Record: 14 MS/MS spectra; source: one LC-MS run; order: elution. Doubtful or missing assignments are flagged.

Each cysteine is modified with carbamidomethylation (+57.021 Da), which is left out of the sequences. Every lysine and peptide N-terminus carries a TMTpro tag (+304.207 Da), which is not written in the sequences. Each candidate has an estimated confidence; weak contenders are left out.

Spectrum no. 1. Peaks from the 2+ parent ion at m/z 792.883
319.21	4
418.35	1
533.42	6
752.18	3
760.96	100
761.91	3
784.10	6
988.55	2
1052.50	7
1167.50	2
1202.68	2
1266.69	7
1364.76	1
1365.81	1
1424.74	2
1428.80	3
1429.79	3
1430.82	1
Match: LDSANGM[+15.9949]AADSGR, probability 90%
Observed mass: 1583.751 Da
Fragment annotation:
b10+: 1266.69
y11+: 1052.50
b2+: 533.42
parent-H2O++: 784.10
y3+: 319.21
y12+: 1167.50
b1+: 418.35

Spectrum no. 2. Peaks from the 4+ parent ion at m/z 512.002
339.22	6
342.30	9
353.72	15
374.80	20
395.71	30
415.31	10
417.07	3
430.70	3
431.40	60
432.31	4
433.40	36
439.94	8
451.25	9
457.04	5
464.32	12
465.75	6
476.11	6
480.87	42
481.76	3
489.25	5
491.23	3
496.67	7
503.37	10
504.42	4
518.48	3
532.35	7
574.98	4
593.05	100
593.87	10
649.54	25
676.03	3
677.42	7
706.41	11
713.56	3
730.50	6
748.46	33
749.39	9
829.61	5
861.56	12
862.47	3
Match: GEEGAICPPTAQHAM[+15.9949]R, probability 98%
Observed mass: 2043.979 Da
Fragment annotation:
y10++: 593.05
b6++: 431.40
y11+++: 433.40
b5+: 748.46
y10+++: 395.71
y11++: 649.54
b5++: 374.80
y8++: 464.32
b6+: 861.56
y9+++: 342.30
b5+ M+1: 749.39
b4+: 677.42
b5-H2O+: 730.50
b2+: 491.23
y13++: 713.56

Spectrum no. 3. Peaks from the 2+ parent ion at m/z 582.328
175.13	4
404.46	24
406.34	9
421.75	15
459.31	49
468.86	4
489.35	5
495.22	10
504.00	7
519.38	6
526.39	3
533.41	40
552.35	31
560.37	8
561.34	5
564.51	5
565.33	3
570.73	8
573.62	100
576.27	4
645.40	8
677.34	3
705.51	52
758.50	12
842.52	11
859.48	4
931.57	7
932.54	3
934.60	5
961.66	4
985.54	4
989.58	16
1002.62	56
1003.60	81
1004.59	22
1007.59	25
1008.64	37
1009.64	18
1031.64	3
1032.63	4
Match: TIGEHFR, probability 95%
Observed mass: 1162.641 Da
Fragment annotation:
parent-H2O++: 573.62
b4+: 705.51
y3+: 459.31
b6+: 989.58
b5++: 421.75
y6+: 758.50
b5+: 842.52
b1+: 406.34
y5+: 645.40
b2+: 519.38
a6+: 961.66
y1+: 175.13

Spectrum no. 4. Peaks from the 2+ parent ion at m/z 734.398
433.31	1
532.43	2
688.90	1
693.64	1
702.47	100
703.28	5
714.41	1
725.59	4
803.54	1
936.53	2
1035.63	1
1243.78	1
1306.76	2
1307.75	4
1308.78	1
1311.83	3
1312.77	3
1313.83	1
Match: GAVTVATNM[+15.9949]AGR, probability 90%
Observed mass: 1466.781 Da
Fragment annotation:
parent-H2O++: 725.59
b3+: 532.43
b6+: 803.54

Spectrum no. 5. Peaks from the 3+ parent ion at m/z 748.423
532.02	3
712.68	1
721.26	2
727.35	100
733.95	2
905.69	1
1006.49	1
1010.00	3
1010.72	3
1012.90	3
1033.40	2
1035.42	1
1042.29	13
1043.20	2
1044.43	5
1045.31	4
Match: EAM[+15.9949]TVTVESGTPLKR, probability 60%; alternatively something else, probability 40%
Observed mass: 2242.247 Da
Fragment annotation:
y7++: 532.02

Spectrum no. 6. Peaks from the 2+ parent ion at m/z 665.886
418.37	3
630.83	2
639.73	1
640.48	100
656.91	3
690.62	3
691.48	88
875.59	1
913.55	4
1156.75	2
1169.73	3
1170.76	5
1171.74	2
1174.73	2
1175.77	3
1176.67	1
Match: LGTDPSPALR, probability 90%
Observed mass: 1329.757 Da
Fragment annotation:
y6+: 640.48
b4+: 691.48
y9+: 913.55
b1+: 418.37
parent-H2O++: 656.91
b9+: 1156.75
b6+: 875.59

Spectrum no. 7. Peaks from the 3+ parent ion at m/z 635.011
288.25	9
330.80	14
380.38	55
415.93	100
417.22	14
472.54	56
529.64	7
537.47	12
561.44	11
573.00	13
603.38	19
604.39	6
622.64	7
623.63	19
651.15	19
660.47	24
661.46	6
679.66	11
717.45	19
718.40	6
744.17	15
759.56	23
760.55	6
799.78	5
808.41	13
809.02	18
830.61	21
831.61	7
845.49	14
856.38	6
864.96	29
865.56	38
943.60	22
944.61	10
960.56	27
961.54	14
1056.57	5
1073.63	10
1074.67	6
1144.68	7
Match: GAQVVALDQNGEEIR, probability 99%
Observed mass: 1902.011 Da
Fragment annotation:
b6++: 415.93
b7++: 472.54
b5++: 380.38
b14++: 864.96
y8+: 960.56
b4+: 660.47
b5+: 759.56
b7+: 943.60
b6+: 830.61
y6+: 717.45
b10++: 651.15
y5+: 603.38
b12++: 744.17
y3+: 417.22
y7+: 845.49
b4++: 330.80
y8+ M+1: 961.54
y10++: 573.00
b13++: 808.41
y9++: 537.47
b11++: 679.66
b3+: 561.44
b7+ M+1: 944.61
y9+: 1073.63
y2+: 288.25
y10+: 1144.68
y11++: 622.64
b6+ M+1: 831.61
y6+ M+1: 718.40
y9+ M+1: 1074.67
y5+ M+1: 604.39
b4+ M+1: 661.46
b5+ M+1: 760.55
y9-NH3+: 1056.57

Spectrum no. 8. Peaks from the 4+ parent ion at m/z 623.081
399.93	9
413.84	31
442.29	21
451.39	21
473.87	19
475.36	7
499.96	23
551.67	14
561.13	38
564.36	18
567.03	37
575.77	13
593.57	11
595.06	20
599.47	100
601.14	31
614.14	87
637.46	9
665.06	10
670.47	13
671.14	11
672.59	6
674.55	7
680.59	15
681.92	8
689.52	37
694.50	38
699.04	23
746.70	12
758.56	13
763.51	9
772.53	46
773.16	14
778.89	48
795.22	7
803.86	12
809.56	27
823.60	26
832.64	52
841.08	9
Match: AVVDHGDEVIGFHDGWK, probability 99%
Observed mass: 2488.295 Da
Fragment annotation:
b14+++: 599.47
b9++: 614.14
y12++: 832.64
b12++: 772.53
b13+++: 561.13
y3+: 694.50
b4+: 689.52
y13+++: 601.14
b5++: 413.84
y4+: 809.56
b11++: 699.04
b7++: 499.96
b6++: 442.29
y1+: 451.39
y5++: 473.87
b8++: 564.36
b10++: 670.47
y10++: 746.70
y11++: 803.86
b12-H2O++: 763.51
b13++: 841.08
y2+: 637.46
y9++: 681.92
y11-H2O++: 795.22
b2+: 475.36

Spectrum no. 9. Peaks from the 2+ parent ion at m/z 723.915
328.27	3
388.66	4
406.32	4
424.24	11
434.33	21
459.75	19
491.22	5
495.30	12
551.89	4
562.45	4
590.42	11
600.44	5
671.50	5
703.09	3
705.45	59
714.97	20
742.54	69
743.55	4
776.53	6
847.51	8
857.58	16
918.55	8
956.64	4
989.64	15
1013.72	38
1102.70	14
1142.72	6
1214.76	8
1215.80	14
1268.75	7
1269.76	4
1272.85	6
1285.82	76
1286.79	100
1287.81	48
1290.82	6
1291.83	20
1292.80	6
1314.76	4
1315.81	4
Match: EGVDAAAAILGR, probability 99%
Observed mass: 1445.815 Da
Fragment annotation:
y8+: 742.54
b4+: 705.45
y11+: 1013.72
b1+: 434.33
parent-H2O++: 714.97
y9+: 857.58
b8+: 989.64
b9+: 1102.70
b10+: 1215.80
b3+: 590.42
b6+: 847.51
b7+: 918.55
b5+: 776.53
b11+: 1272.85
b2+: 491.22
y6+: 600.44
y7+: 671.50
y10+: 956.64
a1+: 406.32
a3+: 562.45
y8+ M+1: 743.55
y3-NH3+: 328.27

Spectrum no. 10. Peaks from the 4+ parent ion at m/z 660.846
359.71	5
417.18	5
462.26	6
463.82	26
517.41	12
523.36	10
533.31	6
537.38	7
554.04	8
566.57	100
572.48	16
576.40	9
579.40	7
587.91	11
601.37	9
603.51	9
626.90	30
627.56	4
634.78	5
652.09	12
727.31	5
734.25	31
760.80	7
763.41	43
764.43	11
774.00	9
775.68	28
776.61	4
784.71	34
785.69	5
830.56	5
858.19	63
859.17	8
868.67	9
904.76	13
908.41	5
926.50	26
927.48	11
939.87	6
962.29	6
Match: SALAADPARPLVTFYDDATGER, probability 99%
Observed mass: 2639.355 Da
Fragment annotation:
b14++: 858.19
y7+: 763.41
b13++: 784.71
b12++: 734.25
b13-H2O++: 775.68
y8++: 463.82
y8+: 926.50
y16++: 904.76
y7+ M+1: 764.43
y10++: 587.91
y8+ M+1: 927.48
b3+: 576.40
y16+++: 603.51
y9++: 537.38
b9++: 579.40
y5+: 533.31
y17++: 962.29
b15++: 939.87
y4+: 462.26
y8-H2O+: 908.41

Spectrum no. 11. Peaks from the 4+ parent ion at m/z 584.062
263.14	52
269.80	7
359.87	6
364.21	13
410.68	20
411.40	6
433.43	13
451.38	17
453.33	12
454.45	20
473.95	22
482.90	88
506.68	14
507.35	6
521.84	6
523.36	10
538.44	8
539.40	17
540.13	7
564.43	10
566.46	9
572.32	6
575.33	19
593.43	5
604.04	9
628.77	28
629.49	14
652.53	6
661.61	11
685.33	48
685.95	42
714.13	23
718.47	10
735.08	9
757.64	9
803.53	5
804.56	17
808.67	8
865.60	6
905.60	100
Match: ANVEFFDELGSPGGASK, probability 99%
Observed mass: 2332.219 Da
Fragment annotation:
y8++: 482.90
b9++: 685.33
b8++: 628.77
b10++: 714.13
y8-H2O++: 473.95
y7++: 454.45
y6++: 410.68
y9++: 539.40
y1+: 451.38
b5++ or y1-H2O+: 433.43
y11++: 661.61
b4+: 718.47
y10++: 604.04
y12++: 735.08
b11++: 757.64
y2+: 538.44
y13++: 808.67
y2++: 269.80
b3-NH3+: 572.32
b4++: 359.87
y11-H2O++: 652.53
b5+: 865.60
y6-NH3+: 803.53

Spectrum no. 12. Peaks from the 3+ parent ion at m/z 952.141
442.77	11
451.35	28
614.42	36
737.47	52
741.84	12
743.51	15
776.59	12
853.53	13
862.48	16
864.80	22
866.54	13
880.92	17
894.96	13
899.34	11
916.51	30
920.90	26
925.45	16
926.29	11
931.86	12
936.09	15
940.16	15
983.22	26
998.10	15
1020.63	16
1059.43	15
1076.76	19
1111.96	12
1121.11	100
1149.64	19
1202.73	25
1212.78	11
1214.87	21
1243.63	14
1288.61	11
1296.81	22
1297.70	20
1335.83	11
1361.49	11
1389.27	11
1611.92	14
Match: VVSM[+15.9949]PSVEWFEEQDQEYK, probability 90%
Observed mass: 2853.401 Da
Fragment annotation:
b16++: 1121.11
b4+: 737.47
y2+: 614.42
y1+: 451.35
b17++: 1202.73
b8+: 1149.64
b7+: 1020.63
y3+: 743.51
y14++: 1059.43
y7+: 1243.63
b11+: 1611.92
y10++ or y4-H2O+: 853.53
b10++: 741.84
b16-H2O++: 1111.96
b9+: 1335.83

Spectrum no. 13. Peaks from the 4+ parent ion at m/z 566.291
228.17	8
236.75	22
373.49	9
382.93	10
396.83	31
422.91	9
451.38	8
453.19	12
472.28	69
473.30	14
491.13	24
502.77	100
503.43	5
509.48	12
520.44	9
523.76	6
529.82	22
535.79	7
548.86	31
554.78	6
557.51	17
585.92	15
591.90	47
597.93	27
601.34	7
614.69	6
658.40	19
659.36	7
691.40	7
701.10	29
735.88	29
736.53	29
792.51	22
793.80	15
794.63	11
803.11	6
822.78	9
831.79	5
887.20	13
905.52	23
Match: DLTGTPFPLGDWGEPAER, probability 90%
Observed mass: 2261.135 Da
Fragment annotation:
y4+: 472.28
b5++: 396.83
y13++: 735.88
b11-H2O++: 701.10
y4++: 236.75
b5+: 792.51
y6+: 658.40
y4+ M+1: 473.30
b14-H2O++: 887.20
y7++: 422.91
b4+: 691.40
y6+ M+1: 659.36
y5+: 601.34
b12++: 803.11
b13++: 831.79

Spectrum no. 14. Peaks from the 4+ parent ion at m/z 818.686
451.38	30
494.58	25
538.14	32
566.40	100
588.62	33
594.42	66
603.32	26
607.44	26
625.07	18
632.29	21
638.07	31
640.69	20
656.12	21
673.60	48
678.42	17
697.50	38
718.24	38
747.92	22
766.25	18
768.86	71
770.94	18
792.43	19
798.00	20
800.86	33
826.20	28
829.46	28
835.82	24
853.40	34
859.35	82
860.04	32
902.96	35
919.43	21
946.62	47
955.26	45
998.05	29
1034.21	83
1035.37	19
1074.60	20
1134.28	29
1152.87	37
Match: EQIASTASISAADTQIGELIAEAMDK, probability 90%
Observed mass: 3270.715 Da
Fragment annotation:
y2+: 566.40
y17++: 1034.21
b16++: 946.62
y15++: 955.26
y3+: 697.50
b20++: 1152.87
y1+: 451.38
y19++: 1134.28
b14++: 826.20
y14++: 919.43
b8-H2O+: 1074.60

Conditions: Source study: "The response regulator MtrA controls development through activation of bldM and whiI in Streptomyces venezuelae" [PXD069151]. Origin (species): Streptomyces venezuelae. Experimental condition: strain: NRRL B-65442; material: mycelium from agar colonies; time: 5 days; mixed channels: wild type and mtrA deletion, each on MYM agar and R2YE agar; genome: NZ_CP018074.1. Digestion protease: trypsin. Which instrument and fragmentation? Orbitrap Eclipse and CID. Low-resolution MS/MS; allow 0.5 m/z on fragment masses.